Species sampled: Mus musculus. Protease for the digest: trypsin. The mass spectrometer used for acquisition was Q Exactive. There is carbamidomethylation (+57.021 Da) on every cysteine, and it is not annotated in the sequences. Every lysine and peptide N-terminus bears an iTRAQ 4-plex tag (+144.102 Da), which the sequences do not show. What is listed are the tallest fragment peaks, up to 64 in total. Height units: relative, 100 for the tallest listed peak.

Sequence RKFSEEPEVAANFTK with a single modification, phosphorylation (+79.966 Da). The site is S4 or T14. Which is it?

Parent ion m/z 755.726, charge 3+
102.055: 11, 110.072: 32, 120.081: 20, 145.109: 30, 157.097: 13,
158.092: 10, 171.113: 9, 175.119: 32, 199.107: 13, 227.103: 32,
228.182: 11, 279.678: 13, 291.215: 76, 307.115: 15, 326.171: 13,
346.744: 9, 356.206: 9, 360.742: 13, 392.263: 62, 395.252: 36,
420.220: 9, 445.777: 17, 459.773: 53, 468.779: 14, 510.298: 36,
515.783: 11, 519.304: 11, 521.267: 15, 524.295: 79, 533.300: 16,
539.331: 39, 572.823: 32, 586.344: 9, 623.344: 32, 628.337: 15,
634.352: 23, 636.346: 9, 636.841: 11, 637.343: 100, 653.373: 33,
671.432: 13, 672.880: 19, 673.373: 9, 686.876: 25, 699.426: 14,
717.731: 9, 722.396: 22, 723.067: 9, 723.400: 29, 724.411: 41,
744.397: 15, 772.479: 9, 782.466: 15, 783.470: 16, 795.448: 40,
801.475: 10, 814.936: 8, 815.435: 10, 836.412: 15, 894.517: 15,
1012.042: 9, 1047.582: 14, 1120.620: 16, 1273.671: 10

It is S4, and not T14, that fits y2 at 392.263, y5 at 724.411 and y6 at 795.448. The residue carrying it is S4: RKFS(ph)EEPEVAANFTK.

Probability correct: 0.99
Matched peaks:
  102.055 Imm-E
  120.081 Imm-F
  145.109 tag ion
  171.113 int. VA
  199.107 int. EP-28
  227.103 int. EP
  291.215 y1
  326.171 int. PEV
  360.742 b3^2+
  392.263 y2
  395.252 b4-98^2+
  459.773 b5-98^2+
  524.295 b6-98^2+
  539.331 y3
  572.823 b7-98^2+
  636.346 y4-17
  637.343 b8-98^2+
  653.373 y4
  686.876 b9-98^2+
  722.396 b10-98^2+
  723.067 prec-98^3+
  724.411 y5
  795.448 y6
  814.936 b12-98^2+
  815.435 b12-98^2+ isotope
  894.517 y7
  1047.582 b6-98
  1120.620 y9
  1273.671 b8-98